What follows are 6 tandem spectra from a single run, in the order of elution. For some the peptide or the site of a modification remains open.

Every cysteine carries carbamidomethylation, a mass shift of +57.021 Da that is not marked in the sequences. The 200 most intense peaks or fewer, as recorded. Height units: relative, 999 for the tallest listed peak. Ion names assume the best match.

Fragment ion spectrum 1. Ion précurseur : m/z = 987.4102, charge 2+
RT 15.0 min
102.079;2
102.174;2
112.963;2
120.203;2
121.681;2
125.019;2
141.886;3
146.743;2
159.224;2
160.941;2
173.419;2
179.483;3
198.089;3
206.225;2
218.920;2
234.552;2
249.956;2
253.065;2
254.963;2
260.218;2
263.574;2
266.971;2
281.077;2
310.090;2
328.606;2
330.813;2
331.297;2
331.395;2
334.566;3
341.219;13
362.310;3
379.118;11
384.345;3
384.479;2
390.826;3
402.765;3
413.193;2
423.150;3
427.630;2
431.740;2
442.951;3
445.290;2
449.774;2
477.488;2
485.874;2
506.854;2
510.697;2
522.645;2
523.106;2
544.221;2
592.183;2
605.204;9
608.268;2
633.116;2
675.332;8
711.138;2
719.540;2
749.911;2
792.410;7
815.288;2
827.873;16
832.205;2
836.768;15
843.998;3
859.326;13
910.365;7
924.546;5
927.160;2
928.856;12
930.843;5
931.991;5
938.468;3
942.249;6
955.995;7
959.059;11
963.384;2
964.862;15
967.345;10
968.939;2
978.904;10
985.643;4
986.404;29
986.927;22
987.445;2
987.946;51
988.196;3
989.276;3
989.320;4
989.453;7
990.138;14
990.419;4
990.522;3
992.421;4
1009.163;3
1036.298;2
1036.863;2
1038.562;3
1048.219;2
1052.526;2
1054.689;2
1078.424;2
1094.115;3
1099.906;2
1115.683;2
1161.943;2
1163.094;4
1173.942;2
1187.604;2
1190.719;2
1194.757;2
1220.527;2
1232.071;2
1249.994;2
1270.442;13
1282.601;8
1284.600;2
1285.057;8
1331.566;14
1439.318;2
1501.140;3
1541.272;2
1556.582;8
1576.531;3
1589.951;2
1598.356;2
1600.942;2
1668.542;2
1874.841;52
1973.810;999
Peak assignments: y3+ at 341.219; b6+ at 605.204; y17++ at 910.365; b10+ at 967.345; parent-NH3++ at 978.904; y9-H2O+ at 989.453; b13+ at 1270.442; y12+ at 1282.601; parent+ at 1973.810
Candidates, best first: {"GPS[Phospho]PEGSSSTESSPEHPPK": "outside chance", "GPSPEGSSSTESS[Phospho]PEHPPK": "outside chance", "GPSPEGSSS[Phospho]TESSPEHPPK": "outside chance", "GPSPEGSS[Phospho]STESSPEHPPK": "outside chance"}
The site of the modification is ambiguous.

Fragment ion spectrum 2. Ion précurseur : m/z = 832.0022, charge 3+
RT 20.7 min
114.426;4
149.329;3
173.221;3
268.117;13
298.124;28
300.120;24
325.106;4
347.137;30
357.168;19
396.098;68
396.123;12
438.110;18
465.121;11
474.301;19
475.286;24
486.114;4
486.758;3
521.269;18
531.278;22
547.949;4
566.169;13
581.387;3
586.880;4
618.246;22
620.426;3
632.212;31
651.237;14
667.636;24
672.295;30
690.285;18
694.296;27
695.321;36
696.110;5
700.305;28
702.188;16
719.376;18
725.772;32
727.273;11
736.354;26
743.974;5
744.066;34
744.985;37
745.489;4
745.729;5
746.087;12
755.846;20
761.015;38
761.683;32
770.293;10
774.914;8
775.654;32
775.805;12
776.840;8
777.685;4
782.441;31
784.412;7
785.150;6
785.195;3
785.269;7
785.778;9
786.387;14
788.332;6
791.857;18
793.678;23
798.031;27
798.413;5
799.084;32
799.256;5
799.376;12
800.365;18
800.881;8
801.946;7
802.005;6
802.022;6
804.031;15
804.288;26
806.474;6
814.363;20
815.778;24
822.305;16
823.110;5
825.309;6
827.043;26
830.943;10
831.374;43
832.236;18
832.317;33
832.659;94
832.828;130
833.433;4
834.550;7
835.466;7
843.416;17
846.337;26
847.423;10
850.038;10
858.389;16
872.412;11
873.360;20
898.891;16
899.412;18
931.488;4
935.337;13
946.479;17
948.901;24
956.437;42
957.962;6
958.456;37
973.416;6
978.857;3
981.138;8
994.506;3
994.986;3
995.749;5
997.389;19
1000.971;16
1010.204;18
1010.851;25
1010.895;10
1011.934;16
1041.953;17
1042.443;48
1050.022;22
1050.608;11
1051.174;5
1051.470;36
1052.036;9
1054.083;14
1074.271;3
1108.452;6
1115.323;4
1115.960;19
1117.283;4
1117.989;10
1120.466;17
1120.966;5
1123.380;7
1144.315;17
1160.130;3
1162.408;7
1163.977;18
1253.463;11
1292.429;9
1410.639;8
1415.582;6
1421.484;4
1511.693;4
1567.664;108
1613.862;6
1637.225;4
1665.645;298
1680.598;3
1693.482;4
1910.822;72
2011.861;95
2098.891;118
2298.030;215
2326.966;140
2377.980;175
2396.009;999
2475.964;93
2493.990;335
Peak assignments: b3-H3PO4+ at 298.124; b3+ at 396.098; b4-H2O+ at 465.121; y4+ at 475.286; b5-H2O+ at 566.169; y19+++ at 700.305; b14-H3PO4++ at 725.772; b15-NH3++ at 815.778; y7+ at 847.423; b9-H3PO4+ at 873.360; y16++ at 898.891; y8+ at 946.479; y19-H3PO4++ at 1000.971; y21++ at 1163.977; y17+ at 1910.822; y18+ at 2011.861; y19+ at 2098.891; y21+ at 2326.966; parent+ at 2493.990
Candidates, best first: {"S[Phospho]PMSTNSSVHTGS[Phospho]DVEQDAEKK": "outside chance", "S[Phospho]PMSTNSSVHT[Phospho]GSDVEQDAEKK": "outside chance", "S[Phospho]PMSTNSS[Phospho]VHTGSDVEQDAEKK": "outside chance", "S[Phospho]PMSTNS[Phospho]SVHTGSDVEQDAEKK": "outside chance"}
The site of the modification is ambiguous.
Protein's organism: Homo sapiens

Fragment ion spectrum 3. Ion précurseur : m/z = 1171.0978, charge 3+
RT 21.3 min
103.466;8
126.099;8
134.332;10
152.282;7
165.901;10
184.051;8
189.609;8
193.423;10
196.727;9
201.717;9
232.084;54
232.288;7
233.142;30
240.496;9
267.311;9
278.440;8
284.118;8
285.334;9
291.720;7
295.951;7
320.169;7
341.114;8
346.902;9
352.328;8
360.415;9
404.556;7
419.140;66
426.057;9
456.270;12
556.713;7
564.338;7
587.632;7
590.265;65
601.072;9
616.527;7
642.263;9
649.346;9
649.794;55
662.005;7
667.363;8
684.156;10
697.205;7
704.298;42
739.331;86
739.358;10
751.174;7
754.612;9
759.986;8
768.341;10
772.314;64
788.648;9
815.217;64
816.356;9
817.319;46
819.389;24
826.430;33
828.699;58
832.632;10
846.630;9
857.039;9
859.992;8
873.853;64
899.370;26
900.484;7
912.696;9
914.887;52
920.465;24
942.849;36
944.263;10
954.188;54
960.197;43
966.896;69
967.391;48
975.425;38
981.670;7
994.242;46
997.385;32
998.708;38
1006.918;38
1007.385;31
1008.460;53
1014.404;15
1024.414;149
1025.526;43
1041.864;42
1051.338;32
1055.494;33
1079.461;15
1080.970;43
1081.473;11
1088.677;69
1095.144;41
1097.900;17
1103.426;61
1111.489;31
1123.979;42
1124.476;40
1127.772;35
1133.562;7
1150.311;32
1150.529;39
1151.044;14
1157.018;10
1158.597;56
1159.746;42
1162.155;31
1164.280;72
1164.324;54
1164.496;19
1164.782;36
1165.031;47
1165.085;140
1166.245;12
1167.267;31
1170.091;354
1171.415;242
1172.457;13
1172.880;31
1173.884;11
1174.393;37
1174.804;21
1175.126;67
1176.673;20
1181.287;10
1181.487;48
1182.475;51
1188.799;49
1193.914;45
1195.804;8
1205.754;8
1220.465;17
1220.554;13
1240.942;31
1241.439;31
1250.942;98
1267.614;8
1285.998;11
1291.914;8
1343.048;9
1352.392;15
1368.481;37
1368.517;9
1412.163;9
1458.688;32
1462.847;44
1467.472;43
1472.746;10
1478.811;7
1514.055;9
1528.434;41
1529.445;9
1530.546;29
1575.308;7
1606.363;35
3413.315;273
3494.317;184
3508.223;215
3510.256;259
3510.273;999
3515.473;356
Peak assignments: b4+ at 419.140; y7+ at 739.331; y14++ at 772.314; y8+ at 899.370; y18++ at 966.896; y18++ 13C at 967.391; y21++ at 1123.979; y21++ 13C at 1124.476; b10+ at 1150.311; parent-H2O+++ at 1165.085; y22++ at 1181.487; b12+ at 1352.392
Candidates, best first: {"SESDY[Phospho]SDGDNDSINSTSNSNDTINCSSESSSR": "favoured", "SESDYS[Phospho]DGDNDSINSTSNSNDTINCSSESSSR": "outside chance"}
The site of the modification is ambiguous.
Protein's organism: Homo sapiens

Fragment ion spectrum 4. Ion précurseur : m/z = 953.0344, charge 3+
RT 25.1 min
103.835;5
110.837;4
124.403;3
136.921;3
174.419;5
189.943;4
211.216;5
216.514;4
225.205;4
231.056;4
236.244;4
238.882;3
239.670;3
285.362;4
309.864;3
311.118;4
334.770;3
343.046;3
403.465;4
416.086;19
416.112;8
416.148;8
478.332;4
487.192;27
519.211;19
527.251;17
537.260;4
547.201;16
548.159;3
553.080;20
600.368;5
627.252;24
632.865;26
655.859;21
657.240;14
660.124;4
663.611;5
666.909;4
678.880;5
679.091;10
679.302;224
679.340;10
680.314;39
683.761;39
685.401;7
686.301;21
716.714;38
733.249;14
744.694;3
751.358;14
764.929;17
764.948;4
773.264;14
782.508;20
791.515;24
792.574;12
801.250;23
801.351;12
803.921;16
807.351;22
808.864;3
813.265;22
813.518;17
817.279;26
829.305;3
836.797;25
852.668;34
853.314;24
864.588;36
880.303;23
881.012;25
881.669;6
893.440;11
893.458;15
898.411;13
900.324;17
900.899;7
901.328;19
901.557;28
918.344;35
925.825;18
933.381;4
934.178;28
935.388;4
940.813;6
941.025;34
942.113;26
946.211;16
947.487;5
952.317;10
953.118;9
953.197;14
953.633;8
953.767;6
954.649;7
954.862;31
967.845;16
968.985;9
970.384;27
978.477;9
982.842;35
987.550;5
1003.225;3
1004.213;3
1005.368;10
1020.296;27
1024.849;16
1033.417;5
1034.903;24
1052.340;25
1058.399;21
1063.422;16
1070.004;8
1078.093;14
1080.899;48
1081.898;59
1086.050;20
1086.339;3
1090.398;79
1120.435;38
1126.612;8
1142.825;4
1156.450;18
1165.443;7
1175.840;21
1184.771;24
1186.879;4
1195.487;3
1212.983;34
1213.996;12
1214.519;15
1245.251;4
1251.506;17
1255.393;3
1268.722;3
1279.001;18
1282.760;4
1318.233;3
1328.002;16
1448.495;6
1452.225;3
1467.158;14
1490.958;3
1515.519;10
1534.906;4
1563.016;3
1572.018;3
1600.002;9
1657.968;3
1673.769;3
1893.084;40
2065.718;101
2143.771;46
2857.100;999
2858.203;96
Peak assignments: b5+ at 547.201; y5+ at 679.302; y10++ at 683.761; b7+ at 733.249; b8-NH3+ at 773.264; y22+++ at 881.012; y7+ at 893.440; b9-H2O+ at 900.324; b9-NH3+ at 901.328; b9+ at 918.344; y15++ at 970.384; b17++ at 982.842; b10+ at 1005.368; b18-NH3++ at 1024.849; b19-H2O++ at 1080.899; y18++ at 1120.435; y20++ at 1212.983; y9+ at 1251.506; b18+ at 2065.718; parent+ at 2857.100
Candidates, best first: {"DTSENADGQSDENKDDY[Phospho]TIPDEYR": "probable"}
Mods: phosphorylation on Y17 | Matched intensity: 48% | Cleavages seen: 12 of 23 | Protein's organism: Homo sapiens

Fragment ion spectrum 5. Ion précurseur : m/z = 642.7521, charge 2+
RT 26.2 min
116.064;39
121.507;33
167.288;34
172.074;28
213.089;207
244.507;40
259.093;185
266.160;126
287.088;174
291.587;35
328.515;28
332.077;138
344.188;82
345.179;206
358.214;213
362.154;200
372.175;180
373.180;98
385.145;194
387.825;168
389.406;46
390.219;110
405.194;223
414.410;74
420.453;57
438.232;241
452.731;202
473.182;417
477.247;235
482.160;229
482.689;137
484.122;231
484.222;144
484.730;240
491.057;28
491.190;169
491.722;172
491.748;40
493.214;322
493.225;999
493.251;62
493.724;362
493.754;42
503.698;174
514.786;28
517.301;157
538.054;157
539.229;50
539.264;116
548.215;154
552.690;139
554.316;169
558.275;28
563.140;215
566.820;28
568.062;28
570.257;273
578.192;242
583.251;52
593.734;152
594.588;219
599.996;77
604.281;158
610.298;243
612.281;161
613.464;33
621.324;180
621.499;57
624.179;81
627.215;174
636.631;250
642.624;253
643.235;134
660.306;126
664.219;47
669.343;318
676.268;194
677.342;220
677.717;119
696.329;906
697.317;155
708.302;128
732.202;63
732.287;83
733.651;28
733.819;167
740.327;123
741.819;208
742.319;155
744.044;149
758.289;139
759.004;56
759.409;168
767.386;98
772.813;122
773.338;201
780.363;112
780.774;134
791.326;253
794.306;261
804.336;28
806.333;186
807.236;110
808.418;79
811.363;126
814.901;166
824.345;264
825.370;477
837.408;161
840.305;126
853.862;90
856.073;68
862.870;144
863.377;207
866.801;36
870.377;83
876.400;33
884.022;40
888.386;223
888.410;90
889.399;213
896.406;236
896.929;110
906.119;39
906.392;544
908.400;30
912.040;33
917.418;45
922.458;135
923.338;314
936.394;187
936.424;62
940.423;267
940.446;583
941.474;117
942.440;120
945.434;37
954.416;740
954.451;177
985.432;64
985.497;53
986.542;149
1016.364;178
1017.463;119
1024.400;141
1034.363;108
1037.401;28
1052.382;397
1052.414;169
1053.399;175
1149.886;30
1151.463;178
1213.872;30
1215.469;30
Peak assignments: y3+ at 362.154; internal-IEE at 372.175; internal-IEE 13C at 373.180; b6-H3PO4+ at 385.145; y4-H2O+ at 473.182; y4+ at 491.190; b8-H3PO4+ at 583.251; y5+ at 604.281; internal-PTIEEV at 669.343; b9-H3PO4+ at 696.329; b9+ at 794.306; b10-H3PO4+ at 825.370; b10+ at 923.338; b11-H3PO4+ at 954.416; y10-H3PO4+ at 985.432; a11+ at 1024.400; b11-H2O+ at 1034.363; b11+ at 1052.382; b12+ at 1151.463
Candidates, best first: {"GGSGS[Phospho]GPTIEEVD": "favoured", "GGS[Phospho]GSGPTIEEVD": "outside chance", "GGSGSGPT[Phospho]IEEVD": "outside chance"}
The site of the modification is ambiguous.
Protein's organism: Homo sapiens

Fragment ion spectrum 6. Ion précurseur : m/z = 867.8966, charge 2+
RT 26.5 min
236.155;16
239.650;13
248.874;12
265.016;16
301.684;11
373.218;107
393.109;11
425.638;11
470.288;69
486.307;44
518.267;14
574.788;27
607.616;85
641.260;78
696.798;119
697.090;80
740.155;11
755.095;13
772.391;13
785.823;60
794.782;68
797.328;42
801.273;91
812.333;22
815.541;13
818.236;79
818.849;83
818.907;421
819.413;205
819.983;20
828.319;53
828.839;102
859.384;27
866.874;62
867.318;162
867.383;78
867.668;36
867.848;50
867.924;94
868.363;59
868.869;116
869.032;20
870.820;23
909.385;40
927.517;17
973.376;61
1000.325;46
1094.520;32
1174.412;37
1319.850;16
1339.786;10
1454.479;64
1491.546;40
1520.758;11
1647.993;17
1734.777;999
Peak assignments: y4+ at 486.307; b7+ at 641.260; parent-H3PO4++ at 818.907; parent-H3PO4++ 13C at 819.413; parent-NH3++ at 859.384; b10-H3PO4+ at 909.385; y8+ at 927.517; y9+ at 1094.520; parent+ at 1734.777
Candidates, best first: {"NSTGSGHS[Phospho]AQELPTIR": "probable"}
Mods: phosphorylation on S8 | Matched intensity: 45% | Cleavages seen: 3 of 15 | Protein's organism: Homo sapiens

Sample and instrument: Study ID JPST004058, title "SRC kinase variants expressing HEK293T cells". Material from Homo sapiens was analysed. Conditions of this sample: strain: HEK293T; material: cell lysate; extract: TiO2 phosphopeptide enrichment. The protease used was trypsin.